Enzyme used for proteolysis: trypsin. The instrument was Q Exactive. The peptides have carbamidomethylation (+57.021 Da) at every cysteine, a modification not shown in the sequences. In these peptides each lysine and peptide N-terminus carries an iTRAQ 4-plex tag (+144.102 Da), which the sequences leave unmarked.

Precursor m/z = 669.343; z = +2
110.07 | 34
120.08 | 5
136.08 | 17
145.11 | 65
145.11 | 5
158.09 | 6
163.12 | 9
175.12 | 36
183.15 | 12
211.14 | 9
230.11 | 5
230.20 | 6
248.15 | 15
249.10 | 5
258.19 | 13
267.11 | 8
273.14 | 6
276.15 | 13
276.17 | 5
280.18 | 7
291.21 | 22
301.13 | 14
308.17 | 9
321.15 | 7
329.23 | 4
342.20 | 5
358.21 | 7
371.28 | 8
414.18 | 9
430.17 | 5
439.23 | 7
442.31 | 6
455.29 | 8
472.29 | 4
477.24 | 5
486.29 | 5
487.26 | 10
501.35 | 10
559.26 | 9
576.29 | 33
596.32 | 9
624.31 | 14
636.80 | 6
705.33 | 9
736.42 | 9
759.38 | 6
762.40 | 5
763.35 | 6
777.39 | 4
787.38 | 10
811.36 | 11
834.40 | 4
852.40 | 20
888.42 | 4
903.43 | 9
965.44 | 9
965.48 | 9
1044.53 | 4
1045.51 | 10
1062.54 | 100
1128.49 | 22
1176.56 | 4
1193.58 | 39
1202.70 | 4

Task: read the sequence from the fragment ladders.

The precursor, m/z 669.343 with charge state 2+, has neutral mass 1336.671 Da.

y series, reading in from the C-terminus, initial value water plus a proton (19.018):
y1 175.12: +156.10 = R
y2 276.17: +101.05 = T
y3 439.23: +163.06 = Y
y4 576.29: +137.06 = H
y5 705.33: +129.04 = E
y6 852.40: +147.07 = F
y7 965.48: +113.08 = L/I
How far from the last y ion to MH+? 372.20 = a gap that may be D + L/I, or E + V, or M + P, or N + N, after taking off the terminal +144.10 (this step gives no order)

b series (read from the N-terminus; start 1.007, a proton):
b1 276.15: +275.14 = M with the terminal +144.10
b3 486.29: +210.14 = a gap that may be L/I + P (this step gives no order)
b5 762.40: +276.11 = a gap that may be E + F (this step gives no order)

b 276.15 plus y 965.48 differs from the neutral mass plus two protons by 97.06 = P

The matched peptide is MPLFEHYTR, calculated mass 1336.672 Da. The steps do not tell L from I, so the letters chosen there are not shown by the ladders.

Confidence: 0.99
Explained peaks:
tag ion	145.11
y1	175.12
imm(H)	110.07
y4	576.29
y6	852.40
imm(Y)	136.08
a1	248.15
internal-PLFEH	624.31
internal-HY	301.13
b1	276.15
internal-PL-CO	183.15
y8-NH3	1045.51
internal-PLFE	487.26
internal-PLFEHY	787.38
y4-NH3	559.26
y5	705.33
internal-PL	211.14
y7	965.48
internal-FEH	414.18
internal-EH	267.11
y3	439.23
internal-PLF	358.21
y1-NH3	158.09
internal-HY-CO	273.14
imm(F)	120.08
b3	486.29
y2	276.17
internal-EHY	430.17
internal-EH-H2O	249.10
b5	762.40